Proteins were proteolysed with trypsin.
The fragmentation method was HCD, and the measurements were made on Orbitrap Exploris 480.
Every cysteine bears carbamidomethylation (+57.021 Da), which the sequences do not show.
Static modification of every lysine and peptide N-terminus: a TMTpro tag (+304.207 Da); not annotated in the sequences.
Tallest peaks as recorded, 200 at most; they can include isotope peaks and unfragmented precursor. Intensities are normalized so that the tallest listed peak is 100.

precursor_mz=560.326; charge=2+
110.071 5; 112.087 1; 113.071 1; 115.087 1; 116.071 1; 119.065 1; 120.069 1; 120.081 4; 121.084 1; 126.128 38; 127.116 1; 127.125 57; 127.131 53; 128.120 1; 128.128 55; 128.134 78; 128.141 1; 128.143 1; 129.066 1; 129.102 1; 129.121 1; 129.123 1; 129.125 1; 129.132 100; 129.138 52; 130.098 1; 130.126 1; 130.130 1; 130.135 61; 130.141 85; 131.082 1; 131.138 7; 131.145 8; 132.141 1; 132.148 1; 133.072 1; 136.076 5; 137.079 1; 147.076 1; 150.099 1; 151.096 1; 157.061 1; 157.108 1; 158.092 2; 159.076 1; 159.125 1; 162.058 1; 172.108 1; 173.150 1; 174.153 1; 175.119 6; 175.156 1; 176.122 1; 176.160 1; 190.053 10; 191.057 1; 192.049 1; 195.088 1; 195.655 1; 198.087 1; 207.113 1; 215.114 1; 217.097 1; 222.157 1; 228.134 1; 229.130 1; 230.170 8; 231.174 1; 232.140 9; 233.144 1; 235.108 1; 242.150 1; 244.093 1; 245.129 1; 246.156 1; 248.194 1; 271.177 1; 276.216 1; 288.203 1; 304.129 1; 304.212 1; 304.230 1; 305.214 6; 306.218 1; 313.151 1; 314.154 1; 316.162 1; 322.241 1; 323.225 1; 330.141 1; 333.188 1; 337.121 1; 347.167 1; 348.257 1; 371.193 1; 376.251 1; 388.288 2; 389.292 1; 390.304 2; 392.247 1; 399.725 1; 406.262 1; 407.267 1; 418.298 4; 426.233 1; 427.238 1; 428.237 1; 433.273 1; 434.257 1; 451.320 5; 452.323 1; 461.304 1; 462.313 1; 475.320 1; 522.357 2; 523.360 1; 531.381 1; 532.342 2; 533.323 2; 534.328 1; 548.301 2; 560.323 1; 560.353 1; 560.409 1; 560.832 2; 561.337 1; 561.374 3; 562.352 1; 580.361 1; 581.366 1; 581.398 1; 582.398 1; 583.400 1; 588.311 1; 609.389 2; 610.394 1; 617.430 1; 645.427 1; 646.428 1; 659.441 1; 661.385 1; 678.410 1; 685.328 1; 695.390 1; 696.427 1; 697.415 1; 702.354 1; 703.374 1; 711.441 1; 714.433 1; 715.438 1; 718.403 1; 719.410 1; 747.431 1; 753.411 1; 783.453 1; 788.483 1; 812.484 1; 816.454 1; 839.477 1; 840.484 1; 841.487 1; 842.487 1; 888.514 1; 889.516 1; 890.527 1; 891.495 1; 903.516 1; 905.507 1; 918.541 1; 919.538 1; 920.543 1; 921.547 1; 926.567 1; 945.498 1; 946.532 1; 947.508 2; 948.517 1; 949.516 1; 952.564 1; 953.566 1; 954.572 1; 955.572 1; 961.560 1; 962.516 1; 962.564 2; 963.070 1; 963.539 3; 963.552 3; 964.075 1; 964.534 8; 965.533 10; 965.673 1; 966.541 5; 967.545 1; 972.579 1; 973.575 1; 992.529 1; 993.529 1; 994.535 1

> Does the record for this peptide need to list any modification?
The answer is no.

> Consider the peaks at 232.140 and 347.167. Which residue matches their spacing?
Here the gap is 115.027, a match for aspartate (D) with its residue mass of 115.027.

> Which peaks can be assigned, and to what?
y1 = 175.119; y2 = 232.140; y3 = 347.167; y5 = 588.311; y6 = 702.354; b1 = 418.298; b2 = 532.342; b3 = 645.427; b5 = 888.514; y1-18 = 157.108; y1-17 = 158.092; y2-17 = 215.114; y3-17 = 330.141; y6-17 = 685.328; a1 = 390.304; a3 = 617.430; precursor(2+) = 560.323; immonium R-17 = 112.087; whole tag = 305.214; reporter = 126.128; reporter = 127.125; reporter = 127.131; reporter = 128.128; reporter = 128.134; reporter = 128.141; reporter = 128.143; reporter = 129.125; reporter = 129.132; reporter = 129.138; reporter = 130.130; reporter = 130.135; reporter = 130.141; reporter = 131.138; reporter = 131.145; reporter = 132.141; reporter = 132.148; y1 M+1 = 176.122; y2 M+1 = 233.144; whole tag M+1 = 306.218; b3 M+1 = 646.428; b5 M+1 = 889.516

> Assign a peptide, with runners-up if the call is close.
LNLQDGR (confidence 0.98)

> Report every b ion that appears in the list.
b1, b2, b3 and b5.

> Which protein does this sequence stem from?
TBC1 domain family member 4 (TBC1D4, O60343), residues 654 to 660.

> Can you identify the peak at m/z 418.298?
The signal at m/z 418.298 is annotated b1: the first residue (L), charge 1+.

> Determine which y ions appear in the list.
y1, y2, y3, y5 and y6.